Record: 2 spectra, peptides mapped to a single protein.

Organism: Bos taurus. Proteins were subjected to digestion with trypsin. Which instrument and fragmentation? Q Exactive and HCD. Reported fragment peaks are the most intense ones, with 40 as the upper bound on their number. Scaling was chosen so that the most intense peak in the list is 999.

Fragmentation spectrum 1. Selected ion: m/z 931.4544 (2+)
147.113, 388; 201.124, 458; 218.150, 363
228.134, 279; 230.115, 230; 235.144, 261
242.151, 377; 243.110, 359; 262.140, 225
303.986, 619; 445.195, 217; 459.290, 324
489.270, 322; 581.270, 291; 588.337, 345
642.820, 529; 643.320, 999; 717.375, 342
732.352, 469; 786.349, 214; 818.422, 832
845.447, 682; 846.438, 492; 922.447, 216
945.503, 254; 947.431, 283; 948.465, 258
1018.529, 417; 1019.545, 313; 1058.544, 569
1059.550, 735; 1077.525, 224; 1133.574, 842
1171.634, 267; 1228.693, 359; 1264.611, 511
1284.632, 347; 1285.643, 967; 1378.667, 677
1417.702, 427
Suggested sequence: AGINQNMDSITEELQAK (prob. 99%)
Labelled peaks:
147.113	y1
218.150	y2
459.290	y4
588.337	y5
717.375	y6
818.422	y7
1018.529	y9
1133.574	y10
1264.611	y11
1378.667	y12
242.151	b3
201.124	y2-NH3
581.270	b6-NH3
922.447	p-H2O 2+

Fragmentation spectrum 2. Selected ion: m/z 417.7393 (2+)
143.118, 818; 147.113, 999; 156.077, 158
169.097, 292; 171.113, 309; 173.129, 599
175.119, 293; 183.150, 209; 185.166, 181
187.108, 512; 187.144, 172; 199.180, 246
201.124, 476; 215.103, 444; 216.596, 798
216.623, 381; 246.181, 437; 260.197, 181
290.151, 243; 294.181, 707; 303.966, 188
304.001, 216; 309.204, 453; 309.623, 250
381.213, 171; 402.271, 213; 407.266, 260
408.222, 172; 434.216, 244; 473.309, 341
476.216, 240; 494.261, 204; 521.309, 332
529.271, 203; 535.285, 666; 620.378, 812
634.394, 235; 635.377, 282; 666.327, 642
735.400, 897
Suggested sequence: VDFAAALK (prob. 99%)
Labelled peaks:
147.113	y1
260.197	y2
402.271	y4
473.309	y5
620.378	y6
735.400	y7
215.103	b2
187.108	a2
290.151	FAA internal

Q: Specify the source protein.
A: Microtubule actin crosslinking factor 1 (MACF1, A0AAA9T0L5).